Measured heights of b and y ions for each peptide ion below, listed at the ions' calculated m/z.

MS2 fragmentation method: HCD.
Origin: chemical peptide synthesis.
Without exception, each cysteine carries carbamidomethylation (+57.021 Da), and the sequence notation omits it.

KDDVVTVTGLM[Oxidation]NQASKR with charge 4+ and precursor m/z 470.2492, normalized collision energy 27
175.119 4 "y1"; 244.129 5 "b2"; 329.674 4 "b6^2"; 340.847 1 "y9^3"; 359.156 2 "b3"; 374.529 11 "y10^3"; 390.246 5 "y3"; 425.714 13 "y7^2";
429.732 4 "b8^2"; 458.225 24 "b4"; 461.283 6 "y4"; 482.256 9 "y8^2"; 510.766 46 "y9^2"; 557.293 23 "b5"; 561.290 100 "y10^2"; 589.342 3 "y5";
610.824 19 "y11^2"; 658.341 23 "b6"; 661.348 17 "y12^2"; 703.385 8 "y6"; 757.409 9 "b7"; 850.420 4 "y7"; 1020.526 1 "y9"; 1121.573 1 "y10"

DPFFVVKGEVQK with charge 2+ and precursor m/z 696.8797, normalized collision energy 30
147.113 15 "y1"; 213.087 19 "b2"; 275.171 10 "y2"; 360.155 49 "b3"; 374.240 9 "y3"; 507.224 32 "b4"; 517.306 20 "y9^2"; 560.304 31 "y5";
590.840 20 "y10^2"; 606.292 23 "b5"; 623.827 3 "b11^2"; 639.366 100 "y11^2"; 688.399 40 "y6"; 705.361 8 "b6"; 787.467 37 "y7"; 886.536 42 "y8";
1033.604 32 "y9"; 1118.588 5 "b10"; 1180.672 11 "y10"

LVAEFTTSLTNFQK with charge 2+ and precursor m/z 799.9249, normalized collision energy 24
147.113 26 "y1"; 213.160 72 "b2"; 275.171 10 "y2"; 284.197 36 "b3"; 413.239 40 "b4"; 419.227 7 "y7^2"; 422.240 17 "y3"; 536.283 18 "y4";
560.308 17 "b5"; 593.809 17 "y10^2"; 637.330 44 "y5"; 658.330 8 "y11^2"; 661.356 17 "b6"; 693.849 28 "y12^2"; 750.414 28 "y6"; 837.446 67 "y7";
938.494 78 "y8"; 1039.542 100 "y9"; 1177.610 7 "b11"; 1186.610 91 "y10"; 1315.653 42 "y11"; 1324.678 10 "b12"; 1386.690 99 "y12"

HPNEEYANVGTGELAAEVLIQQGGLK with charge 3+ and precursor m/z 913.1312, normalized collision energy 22
147.113 17 "y1"; 235.119 4 "b2"; 260.197 6 "y2"; 317.218 17 "y3"; 374.240 26 "y4"; 502.298 39 "y5"; 606.768 5 "b11^2"; 630.357 65 "y6";
699.800 34 "b13^2"; 743.441 92 "y7"; 756.342 43 "b14^2"; 791.860 64 "b15^2"; 827.379 35 "b16^2"; 856.525 82 "y8"; 891.900 94 "b17^2"; 941.434 100 "b18^2";
955.390 12 "b8"; 955.594 44 "y9"; 997.976 54 "b19^2"; 1054.459 63 "b9"; 1084.636 43 "y10"; 1111.480 5 "b10"; 1118.548 13 "b21^2"; 1155.673 46 "y11";
1182.577 8 "b22^2"; 1211.088 8 "b23^2"; 1226.710 36 "y12"; 1239.598 5 "b24^2"; 1398.592 9 "b13"; 1511.676 7 "b14"

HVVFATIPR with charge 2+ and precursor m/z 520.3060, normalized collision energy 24
237.135 87 "b2"; 272.172 4 "y2"; 336.203 17 "b3"; 385.256 1 "y3"; 483.271 4 "b4"; 486.303 5 "y4"; 554.309 3 "b5"; 557.341 8 "y5";
704.409 27 "y6"; 768.440 1 "b7"; 803.477 100 "y7"; 902.546 16 "y8"

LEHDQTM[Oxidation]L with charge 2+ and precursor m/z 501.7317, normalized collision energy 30
132.102 92 "y1"; 243.134 64 "b2"; 279.137 54 "y2"; 362.667 11 "b6^2"; 380.193 33 "b3"; 436.184 29 "b7^2"; 495.220 31 "b4"; 623.278 44 "b5";
724.326 100 "b6"; 871.361 69 "b7"

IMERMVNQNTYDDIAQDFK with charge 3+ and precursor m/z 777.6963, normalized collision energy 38
147.113 75 "y1"; 245.132 33 "b2"; 294.181 100 "y2"; 409.208 36 "y3"; 530.276 57 "b4"; 537.267 31 "y4"; 608.304 76 "y5"; 661.316 15 "b5";
721.388 16 "y6"; 760.384 71 "b6"; 836.415 34 "y7"; 874.427 62 "b7"; 951.442 38 "y8"; 1002.486 34 "b8"; 1114.505 13 "y9"; 1116.529 15 "b9"

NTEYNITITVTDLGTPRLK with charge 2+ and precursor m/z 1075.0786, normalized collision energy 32
216.098 37 "b2"; 345.140 14 "b3"; 508.204 8 "b4"; 513.351 13 "y4"; 622.247 11 "b5"; 671.420 14 "y6"; 735.331 8 "b6"; 784.504 37 "y7";
899.531 12 "y8"; 903.012 8 "y16^2"; 1000.579 36 "y9"; 1099.647 21 "y10"; 1200.695 78 "y11"; 1313.779 38 "y12"; 1414.826 100 "y13"; 1527.911 23 "y14";
1641.953 29 "y15"; 1805.017 10 "y16"